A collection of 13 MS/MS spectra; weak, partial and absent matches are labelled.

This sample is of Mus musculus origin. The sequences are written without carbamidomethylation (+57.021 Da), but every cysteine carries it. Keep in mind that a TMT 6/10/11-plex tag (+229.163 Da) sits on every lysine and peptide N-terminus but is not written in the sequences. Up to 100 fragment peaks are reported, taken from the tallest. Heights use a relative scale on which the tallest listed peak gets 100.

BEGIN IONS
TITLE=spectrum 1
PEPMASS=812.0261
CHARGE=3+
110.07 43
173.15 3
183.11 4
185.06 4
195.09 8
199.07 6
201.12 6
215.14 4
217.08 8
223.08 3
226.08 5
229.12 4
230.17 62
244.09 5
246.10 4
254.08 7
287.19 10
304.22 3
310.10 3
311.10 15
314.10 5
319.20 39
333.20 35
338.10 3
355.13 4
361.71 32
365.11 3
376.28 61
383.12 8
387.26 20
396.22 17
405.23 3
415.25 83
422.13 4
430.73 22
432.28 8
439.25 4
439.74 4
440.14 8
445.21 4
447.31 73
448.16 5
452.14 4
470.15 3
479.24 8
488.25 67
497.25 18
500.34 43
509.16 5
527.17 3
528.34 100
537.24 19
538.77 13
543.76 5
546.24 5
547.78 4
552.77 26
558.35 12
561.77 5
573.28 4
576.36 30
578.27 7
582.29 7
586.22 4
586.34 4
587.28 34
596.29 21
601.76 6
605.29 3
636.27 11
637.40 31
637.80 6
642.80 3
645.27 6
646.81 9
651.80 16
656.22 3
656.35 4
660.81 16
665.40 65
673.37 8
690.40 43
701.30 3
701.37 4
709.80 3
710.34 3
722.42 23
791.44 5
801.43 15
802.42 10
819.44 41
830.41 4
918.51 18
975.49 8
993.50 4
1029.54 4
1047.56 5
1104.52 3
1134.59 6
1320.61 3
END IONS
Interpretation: GQLHGS(+79.97)SDES(+79.97)EVENEAK
Posterior probability: 70%
Alternative assignments: GQLHGS(+79.97)S(+79.97)DESEVENEAK, 20%; GQLHGSS(+79.97)DES(+79.97)EVENEAK, 10%
Precursor neutral mass: 2433.056 Da
Assigned peaks under the best match: {"110.07": "imm H", "195.09": "HG internal", "201.12": "EV-CO internal", "226.08": "EN-H2O internal", "229.12": "EV internal", "230.17": "whole tag", "244.09": "EN internal", "287.19": "b1", "333.20": "b4++", "361.71": "b5++", "376.28": "y1", "387.26": "a2", "396.22": "b6-H3PO4++", "415.25": "b2", "439.74": "b7-H3PO4++", "445.21": "b6++", "447.31": "y2", "497.25": "b8-H3PO4++", "500.34": "a3", "528.34": "b3", "537.24": "b8-H2O++", "546.24": "b8++", "558.35": "y3-H2O", "561.77": "b9-H3PO4++", "576.36": "y3", "601.76": "b9-H2O++", "637.40": "a4", "645.27": "b10-H3PO4++", "665.40": "b4", "673.37": "y4-NH3", "690.40": "y4", "709.80": "b11-H3PO4++", "722.42": "b5", "791.44": "b6-H3PO4", "801.43": "y5-H2O", "802.42": "y5-NH3", "819.44": "y5", "918.51": "y6", "993.50": "b8-H3PO4", "1029.54": "y7-H2O", "1047.56": "y7"}

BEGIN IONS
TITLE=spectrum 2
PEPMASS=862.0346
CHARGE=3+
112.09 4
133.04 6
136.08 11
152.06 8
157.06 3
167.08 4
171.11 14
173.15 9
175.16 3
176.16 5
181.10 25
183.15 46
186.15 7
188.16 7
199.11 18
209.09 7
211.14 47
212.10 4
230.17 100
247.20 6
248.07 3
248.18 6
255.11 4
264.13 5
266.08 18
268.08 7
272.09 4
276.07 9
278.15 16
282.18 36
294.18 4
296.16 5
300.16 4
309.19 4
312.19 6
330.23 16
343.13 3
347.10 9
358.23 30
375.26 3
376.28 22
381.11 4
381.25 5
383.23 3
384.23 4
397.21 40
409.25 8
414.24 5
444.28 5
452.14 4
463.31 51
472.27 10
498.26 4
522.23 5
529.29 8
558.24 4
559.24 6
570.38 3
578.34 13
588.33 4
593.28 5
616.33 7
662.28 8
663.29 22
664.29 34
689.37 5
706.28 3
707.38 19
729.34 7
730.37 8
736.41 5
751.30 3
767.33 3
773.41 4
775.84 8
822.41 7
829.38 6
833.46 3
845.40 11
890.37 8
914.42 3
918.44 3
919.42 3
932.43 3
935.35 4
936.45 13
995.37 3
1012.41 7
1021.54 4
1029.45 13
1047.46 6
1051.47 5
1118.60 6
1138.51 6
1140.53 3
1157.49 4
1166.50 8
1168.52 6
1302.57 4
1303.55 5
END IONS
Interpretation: QNGSNDS(+79.97)DRYSDNDEDSK
Posterior probability: 80%
Alternative assignments: QNGSNDSDRYS(+79.97)DNDEDSK, 15%
Precursor neutral mass: 2583.082 Da
Assigned peaks under the best match: {"112.09": "imm R-NH3", "136.08": "imm Y", "230.17": "whole tag", "330.23": "a1", "358.23": "b1", "376.28": "y1", "444.28": "a2", "463.31": "y2", "472.27": "b2", "522.23": "DRYS internal", "529.29": "b3", "578.34": "y3", "588.33": "a4", "593.28": "b9-H3PO4++", "616.33": "b4", "689.37": "y4-H2O", "707.38": "y4", "729.34": "y10++", "730.37": "b5", "775.84": "b12-H3PO4++", "822.41": "y5", "829.38": "precursor-H3PO4+++", "845.40": "b6", "890.37": "b14-H3PO4++", "914.42": "b7-H3PO4", "918.44": "y6-H2O", "919.42": "y6-NH3", "936.45": "y6", "995.37": "b7-NH3", "1029.45": "b8-H3PO4", "1051.47": "y7", "1138.51": "y8"}

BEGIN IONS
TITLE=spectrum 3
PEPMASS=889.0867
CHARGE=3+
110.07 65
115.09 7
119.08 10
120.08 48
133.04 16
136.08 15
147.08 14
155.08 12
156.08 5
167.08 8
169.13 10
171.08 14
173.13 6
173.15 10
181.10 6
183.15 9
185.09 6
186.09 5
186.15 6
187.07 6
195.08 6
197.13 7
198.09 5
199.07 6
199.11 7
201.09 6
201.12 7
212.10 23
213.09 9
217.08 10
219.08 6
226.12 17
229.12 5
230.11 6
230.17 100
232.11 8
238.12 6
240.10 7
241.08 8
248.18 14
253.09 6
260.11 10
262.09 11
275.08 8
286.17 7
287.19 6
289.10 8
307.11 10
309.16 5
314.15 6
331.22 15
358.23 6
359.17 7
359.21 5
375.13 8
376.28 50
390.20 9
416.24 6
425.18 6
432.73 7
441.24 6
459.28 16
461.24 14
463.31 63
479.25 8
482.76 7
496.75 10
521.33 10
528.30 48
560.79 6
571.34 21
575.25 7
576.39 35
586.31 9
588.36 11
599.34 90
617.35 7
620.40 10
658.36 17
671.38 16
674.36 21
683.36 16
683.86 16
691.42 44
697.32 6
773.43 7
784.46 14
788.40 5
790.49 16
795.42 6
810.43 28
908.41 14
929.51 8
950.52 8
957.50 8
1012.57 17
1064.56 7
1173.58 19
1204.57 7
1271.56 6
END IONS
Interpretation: TQS(+79.97)APNFTDMQANCVDISK
Posterior probability: 99%
Molecular formula: C103[13C]8H180N27[15N]2O40PS2
Intensity explained: 47%
Precursor neutral mass: 2664.238 Da
Residues the ladder does not order: S3-A4, P5-N6, F7-D9, M10-A12
Assigned peaks: {"120.08": "imm F", "133.04": "imm C(cam)", "230.17": "whole tag", "314.15": "QAN internal", "331.22": "b1", "359.17": "PNF internal", "375.13": "DMQ internal", "376.28": "y1", "459.28": "b2", "463.31": "y2", "528.30": "b3-H3PO4", "575.25": "PNFTD internal", "576.39": "y3", "599.34": "b4-H3PO4", "691.42": "y4", "697.32": "b4", "790.49": "y5", "810.43": "b6-H3PO4", "908.41": "b6", "950.52": "y6", "957.50": "b7-H3PO4", "1064.56": "y7", "1173.58": "b9-H3PO4", "1271.56": "b9"}

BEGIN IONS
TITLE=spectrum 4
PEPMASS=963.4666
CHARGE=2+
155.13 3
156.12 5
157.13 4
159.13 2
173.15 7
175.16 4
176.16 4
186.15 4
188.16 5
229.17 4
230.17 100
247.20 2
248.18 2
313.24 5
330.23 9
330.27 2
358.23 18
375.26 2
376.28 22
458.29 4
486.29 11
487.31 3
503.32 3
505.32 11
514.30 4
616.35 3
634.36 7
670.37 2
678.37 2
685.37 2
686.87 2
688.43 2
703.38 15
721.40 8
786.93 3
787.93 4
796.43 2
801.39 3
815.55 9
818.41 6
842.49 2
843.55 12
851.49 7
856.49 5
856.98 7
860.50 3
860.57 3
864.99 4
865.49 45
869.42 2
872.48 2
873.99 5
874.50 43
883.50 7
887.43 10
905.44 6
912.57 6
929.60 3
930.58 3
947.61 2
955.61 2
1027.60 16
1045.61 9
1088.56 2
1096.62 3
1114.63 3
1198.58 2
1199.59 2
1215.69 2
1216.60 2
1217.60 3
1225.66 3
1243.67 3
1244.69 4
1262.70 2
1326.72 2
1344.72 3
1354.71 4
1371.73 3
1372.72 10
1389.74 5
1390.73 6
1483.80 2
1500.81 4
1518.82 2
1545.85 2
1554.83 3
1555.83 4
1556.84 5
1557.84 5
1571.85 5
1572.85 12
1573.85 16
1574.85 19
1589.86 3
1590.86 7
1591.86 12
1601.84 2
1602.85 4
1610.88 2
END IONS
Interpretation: QQKS(+79.97)DS(+79.97)EEK
Posterior probability: 99%
Molecular formula: C66[13C]12H133N16[15N]3O32P2
Intensity explained: 37%
Precursor neutral mass: 1924.919 Da
Residues the ladder does not order: S4-S6
Assigned peaks: {"230.17": "whole tag", "330.23": "a1", "358.23": "b1", "376.28": "y1", "458.29": "a2", "486.29": "b2", "487.31": "y2-H2O", "505.32": "y2", "514.30": "b5-H3PO4++", "616.35": "y3-H2O", "634.36": "y3", "703.38": "y4-H3PO4", "815.55": "a3", "818.41": "y5-H3PO4", "843.55": "b3", "912.57": "b4-H3PO4", "1027.60": "b5-H3PO4"}

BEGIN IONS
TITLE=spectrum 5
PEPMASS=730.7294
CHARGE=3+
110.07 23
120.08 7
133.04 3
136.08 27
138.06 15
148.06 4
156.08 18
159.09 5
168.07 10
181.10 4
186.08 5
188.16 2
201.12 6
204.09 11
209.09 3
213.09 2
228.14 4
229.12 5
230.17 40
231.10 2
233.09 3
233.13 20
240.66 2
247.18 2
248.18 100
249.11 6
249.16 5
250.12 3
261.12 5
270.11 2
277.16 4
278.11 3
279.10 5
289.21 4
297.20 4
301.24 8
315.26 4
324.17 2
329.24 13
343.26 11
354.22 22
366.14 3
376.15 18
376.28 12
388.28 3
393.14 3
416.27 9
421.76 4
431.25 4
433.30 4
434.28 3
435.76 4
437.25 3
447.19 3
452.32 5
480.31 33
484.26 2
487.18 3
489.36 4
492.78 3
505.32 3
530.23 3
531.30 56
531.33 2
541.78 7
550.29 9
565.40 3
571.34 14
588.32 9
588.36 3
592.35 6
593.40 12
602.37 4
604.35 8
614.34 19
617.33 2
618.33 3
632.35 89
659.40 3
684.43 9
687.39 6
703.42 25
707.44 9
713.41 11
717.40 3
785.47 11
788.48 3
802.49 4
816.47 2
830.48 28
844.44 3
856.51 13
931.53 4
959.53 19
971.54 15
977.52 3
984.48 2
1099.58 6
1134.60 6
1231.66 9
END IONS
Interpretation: LHLLS(+79.97)SVTAELPEDK
Posterior probability: 55%
Alternative assignments: LHLLSS(+79.97)VTAELPEDK, 25%; LHLLSSVT(+79.97)AELPEDK, 5%
Precursor neutral mass: 2189.166 Da
Assigned peaks under the best match: {"110.07": "imm H", "230.17": "whole tag", "240.66": "b2++", "297.20": "b3++", "315.26": "a1", "343.26": "b1", "376.28": "y1", "452.32": "a2", "480.31": "b2", "565.40": "a3", "593.40": "b3", "717.40": "y4", "830.48": "y5", "959.53": "y6"}

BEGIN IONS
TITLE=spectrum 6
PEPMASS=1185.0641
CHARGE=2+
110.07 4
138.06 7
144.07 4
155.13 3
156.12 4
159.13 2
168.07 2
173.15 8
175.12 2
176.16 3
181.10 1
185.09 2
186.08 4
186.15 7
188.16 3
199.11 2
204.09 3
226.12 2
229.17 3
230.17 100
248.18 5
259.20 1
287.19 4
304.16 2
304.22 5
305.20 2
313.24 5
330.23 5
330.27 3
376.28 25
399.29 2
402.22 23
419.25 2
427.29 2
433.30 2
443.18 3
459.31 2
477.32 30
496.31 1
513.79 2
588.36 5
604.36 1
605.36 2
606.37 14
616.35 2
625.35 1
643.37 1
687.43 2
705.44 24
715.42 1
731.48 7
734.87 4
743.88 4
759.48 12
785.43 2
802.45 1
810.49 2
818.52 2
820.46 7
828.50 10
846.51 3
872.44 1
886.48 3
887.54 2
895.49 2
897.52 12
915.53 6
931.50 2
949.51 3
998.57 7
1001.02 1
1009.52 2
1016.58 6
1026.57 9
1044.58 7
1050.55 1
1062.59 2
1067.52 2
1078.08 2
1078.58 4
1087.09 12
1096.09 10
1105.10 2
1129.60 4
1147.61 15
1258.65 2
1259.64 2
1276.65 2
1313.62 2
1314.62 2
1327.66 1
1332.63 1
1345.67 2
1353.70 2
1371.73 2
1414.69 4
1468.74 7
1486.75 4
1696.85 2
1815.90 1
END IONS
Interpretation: GDKS(+79.97)S(+79.97)EPTEDVETK
Posterior probability: 75%
Alternative assignments: GDKSS(+79.97)EPT(+79.97)EDVETK, 15%; GDKS(+79.97)SEPT(+79.97)EDVETK, 10%
Precursor neutral mass: 2368.114 Da
Assigned peaks under the best match: {"230.17": "whole tag", "259.20": "a1", "287.19": "b1", "376.28": "y1", "402.22": "b2", "443.18": "PTED internal", "459.31": "y2-H2O", "477.32": "y2", "588.36": "y3-H2O", "606.37": "y3", "687.43": "y4-H2O", "705.44": "y4", "731.48": "a3", "759.48": "b3", "802.45": "y5-H2O", "820.46": "y5", "828.50": "b4-H3PO4", "931.50": "y6-H2O", "949.51": "y6", "1050.55": "y7", "1129.60": "y8-H2O", "1147.61": "y8", "1258.65": "y9-H2O", "1259.64": "y9-H2O isotope", "1276.65": "y9", "1345.67": "y10-H3PO4"}

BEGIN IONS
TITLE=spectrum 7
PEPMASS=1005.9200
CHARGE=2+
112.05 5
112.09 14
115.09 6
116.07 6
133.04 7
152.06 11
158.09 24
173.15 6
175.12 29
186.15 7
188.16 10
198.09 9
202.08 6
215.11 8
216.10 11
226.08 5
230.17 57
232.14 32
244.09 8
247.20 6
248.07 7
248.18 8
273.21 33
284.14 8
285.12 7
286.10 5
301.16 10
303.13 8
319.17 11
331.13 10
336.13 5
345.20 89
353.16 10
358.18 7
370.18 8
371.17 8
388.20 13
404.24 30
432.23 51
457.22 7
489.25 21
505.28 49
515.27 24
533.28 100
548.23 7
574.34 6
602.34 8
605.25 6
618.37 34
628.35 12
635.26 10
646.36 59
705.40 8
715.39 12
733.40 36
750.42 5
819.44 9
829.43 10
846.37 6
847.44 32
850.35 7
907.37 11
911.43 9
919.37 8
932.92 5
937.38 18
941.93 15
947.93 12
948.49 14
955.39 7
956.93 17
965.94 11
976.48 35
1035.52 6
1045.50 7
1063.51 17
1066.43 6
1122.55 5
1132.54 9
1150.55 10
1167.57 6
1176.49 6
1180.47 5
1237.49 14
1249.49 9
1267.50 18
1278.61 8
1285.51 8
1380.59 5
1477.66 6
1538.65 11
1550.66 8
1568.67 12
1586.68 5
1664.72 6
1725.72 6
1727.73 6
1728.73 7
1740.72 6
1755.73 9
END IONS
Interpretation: DSTISNESSQSCSS(+79.97)GR
Posterior probability: 50%
Alternative assignments: DSTISNESSQSCS(+79.97)SGR, 45%
Precursor neutral mass: 2009.825 Da
Assigned peaks under the best match: {"112.09": "imm R-NH3", "133.04": "imm C(cam)", "158.09": "y1-NH3", "175.12": "y1", "198.09": "SQ-H2O internal", "202.08": "SN internal", "215.11": "y2-NH3", "216.10": "SQ internal", "226.08": "NE-H2O internal", "230.17": "whole tag", "232.14": "y2", "244.09": "NE internal", "248.07": "SC internal", "285.12": "SSQ-H2O internal", "301.16": "y3-H3PO4", "303.13": "SSQ internal", "331.13": "SNE internal", "345.20": "b1", "388.20": "y4-H3PO4", "404.24": "a2", "432.23": "b2", "505.28": "a3", "515.27": "b3-H2O", "533.28": "b3", "548.23": "y5-H3PO4", "618.37": "a4", "628.35": "b4-H2O", "635.26": "y6-H3PO4", "646.36": "b4", "705.40": "a5", "715.39": "b5-H2O", "733.40": "b5", "819.44": "a6", "829.43": "b6-H2O", "847.44": "b6", "850.35": "y8-H3PO4", "937.38": "y9-H3PO4", "948.49": "a7", "956.93": "precursor-H3PO4++", "976.48": "b7", "1035.52": "a8", "1045.50": "b8-H2O", "1063.51": "b8", "1066.43": "y10-H3PO4", "1122.55": "a9", "1132.54": "b9-H2O", "1150.55": "b9", "1180.47": "y11-H3PO4", "1267.50": "y12-H3PO4", "1278.61": "b10", "1380.59": "y13-H3PO4", "1568.67": "y15-H3PO4"}

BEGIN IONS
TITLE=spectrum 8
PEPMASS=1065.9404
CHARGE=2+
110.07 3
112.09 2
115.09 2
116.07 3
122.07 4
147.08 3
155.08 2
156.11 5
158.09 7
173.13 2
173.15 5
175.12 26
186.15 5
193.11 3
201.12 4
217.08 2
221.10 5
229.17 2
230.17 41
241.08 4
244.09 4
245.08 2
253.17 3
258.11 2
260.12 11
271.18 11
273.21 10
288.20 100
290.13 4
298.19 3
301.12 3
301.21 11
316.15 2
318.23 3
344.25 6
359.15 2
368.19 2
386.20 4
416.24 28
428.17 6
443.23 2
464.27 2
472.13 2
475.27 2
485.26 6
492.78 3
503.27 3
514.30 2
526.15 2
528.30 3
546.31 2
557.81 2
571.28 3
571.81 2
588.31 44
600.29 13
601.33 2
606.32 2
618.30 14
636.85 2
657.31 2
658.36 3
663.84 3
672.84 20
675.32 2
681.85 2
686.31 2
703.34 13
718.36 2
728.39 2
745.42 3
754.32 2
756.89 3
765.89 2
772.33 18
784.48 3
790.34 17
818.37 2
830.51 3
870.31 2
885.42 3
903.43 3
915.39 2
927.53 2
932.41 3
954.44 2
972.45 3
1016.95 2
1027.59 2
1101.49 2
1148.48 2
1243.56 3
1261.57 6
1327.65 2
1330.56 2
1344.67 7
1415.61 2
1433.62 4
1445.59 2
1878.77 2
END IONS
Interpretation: ADSDGDLS(+79.97)ENDDGAGDLR
Posterior probability: 60%
Alternative assignments: ADS(+79.97)DGDLSENDDGAGDLR, 40%
Precursor neutral mass: 2129.866 Da
Assigned peaks under the best match: {"112.09": "imm R-NH3", "158.09": "y1-NH3", "175.12": "y1", "230.17": "whole tag", "244.09": "EN internal", "271.18": "y2-NH3", "273.21": "a1", "288.20": "y2", "301.12": "DGAG internal", "301.21": "b1", "386.20": "y3-NH3", "416.24": "b2", "443.23": "y4-NH3", "475.27": "a3", "485.26": "b3-H2O", "503.27": "b3", "571.28": "y6-NH3", "588.31": "y6", "600.29": "b4-H2O", "618.30": "b4", "657.31": "b5-H2O", "675.32": "b5", "686.31": "y7-NH3", "703.34": "y7", "772.33": "b6-H2O", "790.34": "b6", "818.37": "y8", "885.42": "b7-H2O", "903.43": "b7", "915.39": "y9-NH3", "932.41": "y9", "972.45": "b8-H3PO4", "1016.95": "precursor-H3PO4++", "1101.49": "b9-H3PO4", "1243.56": "y12-H3PO4", "1330.56": "b11-H3PO4", "1415.61": "y14-H3PO4", "1445.59": "b12-H3PO4"}

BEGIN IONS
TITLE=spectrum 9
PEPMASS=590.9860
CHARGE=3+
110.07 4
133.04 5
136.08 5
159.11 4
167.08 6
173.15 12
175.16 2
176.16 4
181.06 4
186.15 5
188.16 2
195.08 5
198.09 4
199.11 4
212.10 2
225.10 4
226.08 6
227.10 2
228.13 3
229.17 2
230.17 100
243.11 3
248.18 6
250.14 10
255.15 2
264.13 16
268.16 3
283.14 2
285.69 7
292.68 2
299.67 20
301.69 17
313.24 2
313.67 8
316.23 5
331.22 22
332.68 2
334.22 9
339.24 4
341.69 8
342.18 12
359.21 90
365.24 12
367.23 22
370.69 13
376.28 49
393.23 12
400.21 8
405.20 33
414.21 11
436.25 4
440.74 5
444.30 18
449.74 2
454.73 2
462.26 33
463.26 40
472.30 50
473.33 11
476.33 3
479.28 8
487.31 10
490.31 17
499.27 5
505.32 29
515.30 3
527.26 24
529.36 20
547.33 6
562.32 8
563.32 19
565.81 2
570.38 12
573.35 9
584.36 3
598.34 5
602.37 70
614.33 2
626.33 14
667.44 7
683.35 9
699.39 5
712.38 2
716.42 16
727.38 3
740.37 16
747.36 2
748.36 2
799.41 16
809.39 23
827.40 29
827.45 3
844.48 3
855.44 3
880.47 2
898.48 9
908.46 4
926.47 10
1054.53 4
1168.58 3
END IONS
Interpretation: none found
Precursor neutral mass: 1769.936 Da

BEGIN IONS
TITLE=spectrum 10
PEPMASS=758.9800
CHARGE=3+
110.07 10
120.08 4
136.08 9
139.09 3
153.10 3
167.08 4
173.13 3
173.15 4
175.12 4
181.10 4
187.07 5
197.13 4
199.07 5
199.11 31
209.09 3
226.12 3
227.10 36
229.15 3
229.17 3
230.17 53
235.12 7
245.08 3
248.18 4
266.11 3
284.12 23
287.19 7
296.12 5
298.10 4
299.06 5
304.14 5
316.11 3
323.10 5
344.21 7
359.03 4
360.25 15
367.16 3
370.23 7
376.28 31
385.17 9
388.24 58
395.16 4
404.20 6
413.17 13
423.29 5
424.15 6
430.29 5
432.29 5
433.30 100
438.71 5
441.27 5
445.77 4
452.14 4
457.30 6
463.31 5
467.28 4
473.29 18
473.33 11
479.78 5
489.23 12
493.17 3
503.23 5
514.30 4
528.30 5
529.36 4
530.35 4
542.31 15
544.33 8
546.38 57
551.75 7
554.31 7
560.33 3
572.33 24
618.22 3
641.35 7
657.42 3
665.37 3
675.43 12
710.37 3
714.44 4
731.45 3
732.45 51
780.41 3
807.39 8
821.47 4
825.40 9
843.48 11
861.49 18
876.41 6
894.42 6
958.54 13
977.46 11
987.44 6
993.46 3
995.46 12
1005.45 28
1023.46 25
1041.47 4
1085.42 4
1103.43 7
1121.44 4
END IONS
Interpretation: GTPSS(+79.97)S(+79.97)DS(+79.97)EPEGELGK
Posterior probability: 90%
Molecular formula: C79[13C]8H144N19[15N]2O43P3
Intensity explained: 61%
Precursor neutral mass: 2273.918 Da
Residues the ladder does not order: P3-S4, S5-E9
Assigned peaks: {"181.10": "TP-H2O internal", "187.07": "EG internal", "199.11": "TP internal", "209.09": "EP-H2O internal", "227.10": "EP internal", "230.17": "whole tag", "266.11": "PEG-H2O internal", "284.12": "PEG internal", "287.19": "b1", "298.10": "EGE-H2O internal", "316.11": "EGE internal", "360.25": "a2", "370.23": "b2-H2O", "376.28": "y1", "388.24": "b2", "413.17": "EPEG internal", "433.30": "y2", "457.30": "a3", "467.28": "b3-H2O", "479.78": "y7++", "529.36": "y3-NH3", "544.33": "a4", "546.38": "y3", "554.31": "b4-H2O", "572.33": "b4", "641.35": "b5-H3PO4", "657.42": "y4-H2O", "675.43": "y4", "714.44": "y5-H2O", "732.45": "y5", "843.48": "y6-H2O", "861.49": "y6", "958.54": "y7"}

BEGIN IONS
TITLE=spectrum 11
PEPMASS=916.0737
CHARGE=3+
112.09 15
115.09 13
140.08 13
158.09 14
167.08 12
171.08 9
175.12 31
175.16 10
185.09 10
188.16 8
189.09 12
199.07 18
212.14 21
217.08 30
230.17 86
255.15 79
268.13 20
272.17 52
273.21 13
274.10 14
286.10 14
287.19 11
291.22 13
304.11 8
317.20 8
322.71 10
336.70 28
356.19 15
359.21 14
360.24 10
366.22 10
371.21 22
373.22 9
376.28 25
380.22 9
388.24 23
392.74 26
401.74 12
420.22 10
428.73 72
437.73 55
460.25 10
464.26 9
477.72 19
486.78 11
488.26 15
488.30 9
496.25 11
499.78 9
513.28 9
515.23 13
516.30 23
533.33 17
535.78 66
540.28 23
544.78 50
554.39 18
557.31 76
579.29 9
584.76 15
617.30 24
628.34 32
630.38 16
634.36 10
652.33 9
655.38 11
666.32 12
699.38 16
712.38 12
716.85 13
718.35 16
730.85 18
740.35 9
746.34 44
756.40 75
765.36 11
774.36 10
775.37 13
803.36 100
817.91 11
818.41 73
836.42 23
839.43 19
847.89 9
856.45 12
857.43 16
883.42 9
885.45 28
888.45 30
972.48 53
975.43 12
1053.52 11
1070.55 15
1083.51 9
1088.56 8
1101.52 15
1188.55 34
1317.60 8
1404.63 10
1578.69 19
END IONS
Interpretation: GTQRS(+79.97)DVDSSSESESEGAAPSTPR
Posterior probability: 98%
Molecular formula: C102[13C]4H174N32[15N]O50P
Intensity explained: 57%
Precursor neutral mass: 2745.199 Da
Residues the ladder does not order: S5-D6, V7-D8
Assigned peaks: {"112.09": "imm R-NH3", "158.09": "y1-NH3", "167.08": "PS-H2O internal", "171.08": "ST-H2O internal", "175.12": "y1", "185.09": "PS internal", "189.09": "ST internal", "199.07": "SE-H2O internal", "217.08": "SE internal", "230.17": "whole tag", "255.15": "y2-NH3", "272.17": "y2", "274.10": "SEG internal", "286.10": "SSE-H2O internal", "287.19": "b1", "304.11": "SSE internal", "336.70": "b4++", "356.19": "y3-NH3", "360.24": "a2", "371.21": "b5-H3PO4++", "373.22": "y3", "388.24": "b2", "428.73": "b6-H3PO4++", "460.25": "y4", "477.72": "b6++", "488.30": "a3", "516.30": "b3", "535.78": "b8-H3PO4++", "540.28": "y5-NH3", "557.31": "y5", "579.29": "b9-H3PO4++", "584.76": "b8++", "628.34": "y6", "655.38": "b4-NH3", "666.32": "b11-H3PO4++", "699.38": "y7", "730.85": "b12-H3PO4++", "756.40": "y8", "774.36": "b13-H3PO4++", "856.45": "b6-H3PO4", "883.42": "precursor-H3PO4+++", "885.45": "y9", "972.48": "y10", "975.43": "b17-H3PO4++", "1070.55": "b8-H3PO4", "1083.51": "y11-H2O", "1101.52": "y11", "1188.55": "y12", "1317.60": "y13", "1404.63": "y14", "1578.69": "y16"}

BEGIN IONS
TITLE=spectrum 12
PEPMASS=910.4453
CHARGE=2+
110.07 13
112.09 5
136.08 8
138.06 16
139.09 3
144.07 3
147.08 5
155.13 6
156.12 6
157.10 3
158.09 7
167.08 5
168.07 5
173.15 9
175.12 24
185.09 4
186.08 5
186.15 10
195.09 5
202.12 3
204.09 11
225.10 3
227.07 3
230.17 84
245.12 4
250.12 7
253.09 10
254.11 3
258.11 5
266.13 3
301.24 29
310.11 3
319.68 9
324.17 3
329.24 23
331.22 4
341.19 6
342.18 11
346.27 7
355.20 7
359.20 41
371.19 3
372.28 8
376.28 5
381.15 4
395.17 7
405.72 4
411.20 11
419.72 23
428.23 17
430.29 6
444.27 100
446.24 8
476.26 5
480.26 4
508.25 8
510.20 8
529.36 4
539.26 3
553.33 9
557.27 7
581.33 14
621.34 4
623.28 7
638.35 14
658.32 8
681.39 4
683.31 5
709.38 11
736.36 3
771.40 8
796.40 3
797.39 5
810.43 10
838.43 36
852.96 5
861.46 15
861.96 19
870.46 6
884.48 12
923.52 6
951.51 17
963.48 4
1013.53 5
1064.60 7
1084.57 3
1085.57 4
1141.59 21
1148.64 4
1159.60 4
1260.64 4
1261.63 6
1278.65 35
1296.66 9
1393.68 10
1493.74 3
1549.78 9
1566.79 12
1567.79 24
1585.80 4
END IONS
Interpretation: VDHGAEIITQ(+0.98)S(+79.97)PSR
Posterior probability: 95%
Molecular formula: C71[13C]4H124N20[15N]O29P
Intensity explained: 67%
Precursor neutral mass: 1818.876 Da
Residues the ladder does not order: T9-S11, P12-S13
Assigned peaks: {"110.07": "imm H", "112.09": "imm R-NH3", "157.10": "PS-CO internal", "158.09": "y1-NH3", "167.08": "PS-H2O internal", "175.12": "y1", "185.09": "PS internal", "195.09": "HG internal", "225.10": "DH-CO internal", "230.17": "whole tag", "245.12": "y2-NH3", "253.09": "DH internal", "258.11": "GAE internal", "266.13": "HGA internal", "301.24": "a1", "310.11": "DHG internal", "329.24": "b1", "341.19": "y3-H2O", "342.18": "y3-NH3", "359.20": "y3", "371.19": "GAEI internal", "381.15": "DHGA internal", "395.17": "HGAE internal", "428.23": "y4-H3PO4", "444.27": "b2", "476.26": "b7++", "553.33": "a3", "557.27": "y5-H3PO4", "581.33": "b3", "638.35": "b4", "658.32": "y6-H3PO4", "681.39": "a5", "709.38": "b5", "771.40": "y7-H3PO4", "810.43": "a6", "838.43": "b6", "861.46": "precursor-H3PO4++", "861.96": "precursor-H3PO4++ isotope", "884.48": "y8-H3PO4", "923.52": "a7", "951.51": "b7", "1013.53": "y9-H3PO4", "1064.60": "b8", "1084.57": "y10-H3PO4", "1085.57": "y10-H3PO4 isotope", "1141.59": "y11-H3PO4", "1278.65": "y12-H3PO4", "1393.68": "y13-H3PO4"}

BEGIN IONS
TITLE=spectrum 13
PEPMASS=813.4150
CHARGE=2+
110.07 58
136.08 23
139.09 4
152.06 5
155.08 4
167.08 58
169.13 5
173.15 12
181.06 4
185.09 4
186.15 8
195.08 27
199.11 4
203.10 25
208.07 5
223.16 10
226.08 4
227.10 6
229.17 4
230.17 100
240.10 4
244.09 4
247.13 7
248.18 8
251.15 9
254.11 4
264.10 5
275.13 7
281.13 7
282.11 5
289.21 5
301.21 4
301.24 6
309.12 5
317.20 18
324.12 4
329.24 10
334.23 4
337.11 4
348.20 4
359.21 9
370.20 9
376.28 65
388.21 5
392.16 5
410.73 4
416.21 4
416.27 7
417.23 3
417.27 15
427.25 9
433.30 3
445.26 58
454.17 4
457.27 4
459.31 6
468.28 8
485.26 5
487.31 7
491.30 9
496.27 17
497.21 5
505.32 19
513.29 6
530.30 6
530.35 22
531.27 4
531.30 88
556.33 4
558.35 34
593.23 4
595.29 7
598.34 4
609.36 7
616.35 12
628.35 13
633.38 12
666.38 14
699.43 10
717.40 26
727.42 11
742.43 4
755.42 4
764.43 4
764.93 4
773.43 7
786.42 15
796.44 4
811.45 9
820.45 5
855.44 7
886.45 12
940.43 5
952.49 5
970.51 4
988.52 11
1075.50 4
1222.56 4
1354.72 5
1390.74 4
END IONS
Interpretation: SQLTT(+79.97)RSS(+79.97)K
Posterior probability: 30%
Alternative assignments: SQLTTRS(+79.97)S(+79.97)K, 15%; SQLT(+79.97)TRSS(+79.97)K, 15%; SQLTT(+79.97)RS(+79.97)SK, 15%
Precursor neutral mass: 1624.815 Da
Assigned peaks under the best match: {"230.17": "whole tag", "289.21": "a1", "317.20": "b1", "376.28": "y1", "417.27": "a2", "427.25": "b2-H2O", "445.26": "b2", "530.35": "a3", "558.35": "b3", "742.43": "b5-H3PO4", "764.43": "precursor-H3PO4++", "764.93": "precursor-H3PO4++ isotope"}